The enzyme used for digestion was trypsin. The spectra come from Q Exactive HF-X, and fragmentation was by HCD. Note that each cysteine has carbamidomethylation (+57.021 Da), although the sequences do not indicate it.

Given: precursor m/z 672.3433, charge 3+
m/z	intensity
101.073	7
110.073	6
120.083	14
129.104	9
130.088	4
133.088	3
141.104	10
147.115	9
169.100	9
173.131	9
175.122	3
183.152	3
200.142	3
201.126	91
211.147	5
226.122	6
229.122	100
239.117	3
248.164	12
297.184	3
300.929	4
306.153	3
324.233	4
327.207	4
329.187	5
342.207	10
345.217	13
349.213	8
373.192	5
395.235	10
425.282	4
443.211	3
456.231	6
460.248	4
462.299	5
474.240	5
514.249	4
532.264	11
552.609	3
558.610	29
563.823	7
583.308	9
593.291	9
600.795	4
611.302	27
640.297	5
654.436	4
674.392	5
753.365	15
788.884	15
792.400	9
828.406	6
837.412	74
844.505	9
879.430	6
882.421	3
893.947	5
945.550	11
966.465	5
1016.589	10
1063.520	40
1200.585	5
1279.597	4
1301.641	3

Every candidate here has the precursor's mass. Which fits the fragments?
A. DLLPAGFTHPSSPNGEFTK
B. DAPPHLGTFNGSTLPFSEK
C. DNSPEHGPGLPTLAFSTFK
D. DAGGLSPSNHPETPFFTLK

Candidate A: DLLPAGFTHPSSPNGEFTK.

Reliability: almost certain, 99%
Identified fragments: 147.115 is y(1), 248.164 is y(2), 395.235 is y(3), 792.400 is y(7), 879.430 is y(8), 966.465 is y(9), 1063.520 is y(10), 532.264 is y(10)(2+), 1200.585 is y(11), 600.795 is y(11)(2+), 1301.641 is y(12), 753.365 is y(14)(2+), 788.884 is y(15)(2+), 837.412 is y(16)(2+), 558.610 is y(16)(3+), 893.947 is y(17)(2+), 229.122 is b(2), 342.207 is b(3), 129.104 is y(1)-H2O, 130.088 is y(1)-NH3, 828.406 is y(16)-H2O(2+), 201.126 is a(2), 141.104 is int(PA-CO), 169.100 is int(PA), 183.152 is int(LP-CO), 211.147 is int(LP), 226.122 is int(PAG), 239.117 is int(TH), 324.233 is int(LLP), 373.192 is int(PAGF), 443.211 is int(GFTH), 474.240 is int(PAGFT), 611.302 is int(PAGFTH), 110.073 is H immonium, 120.083 is F immonium